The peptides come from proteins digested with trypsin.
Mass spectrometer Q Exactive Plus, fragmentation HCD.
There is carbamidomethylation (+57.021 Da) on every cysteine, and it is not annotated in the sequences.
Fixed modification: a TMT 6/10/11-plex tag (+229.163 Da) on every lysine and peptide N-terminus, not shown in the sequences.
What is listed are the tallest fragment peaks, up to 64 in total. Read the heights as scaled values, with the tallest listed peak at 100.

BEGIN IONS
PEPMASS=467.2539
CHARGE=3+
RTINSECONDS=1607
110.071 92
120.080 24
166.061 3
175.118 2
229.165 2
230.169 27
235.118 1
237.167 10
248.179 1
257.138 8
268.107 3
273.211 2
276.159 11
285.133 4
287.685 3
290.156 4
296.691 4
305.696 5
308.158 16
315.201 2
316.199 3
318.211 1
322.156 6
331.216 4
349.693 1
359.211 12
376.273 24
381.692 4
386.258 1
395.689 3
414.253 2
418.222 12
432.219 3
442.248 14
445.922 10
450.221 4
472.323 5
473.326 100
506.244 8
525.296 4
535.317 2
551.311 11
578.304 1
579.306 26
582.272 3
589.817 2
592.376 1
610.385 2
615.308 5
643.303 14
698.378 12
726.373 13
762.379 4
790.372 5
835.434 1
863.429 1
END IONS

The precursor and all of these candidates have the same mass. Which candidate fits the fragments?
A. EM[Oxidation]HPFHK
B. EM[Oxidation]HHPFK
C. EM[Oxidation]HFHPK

C, namely EM[Oxidation]HFHPK. The number of matched b and y ions is 5 for A, 5 for B and 11 for C.

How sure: confident, 99%
Peak labels: {"y1": 376.273, "y2": 473.326, "y2^2": 237.167, "y3": 610.385, "y3^2": 305.696, "b1": 359.211, "b2": 506.244, "b3": 643.303, "b3^2": 322.156, "b4": 790.372, "b4^2": 395.689, "y3-H2O": 592.376, "b2-CH4SO": 442.248, "b3-CH4SO": 579.306, "b4-CH4SO": 726.373, "b5-CH4SO": 863.429, "a1": 331.216, "a3": 615.308, "a4": 762.379, "parent-CH4SO^3": 445.922, "HP internal": 235.118, "HF-CO internal": 257.138, "HF internal": 285.133, "immonium H": 110.071, "immonium F": 120.080, "intact tag": 230.169}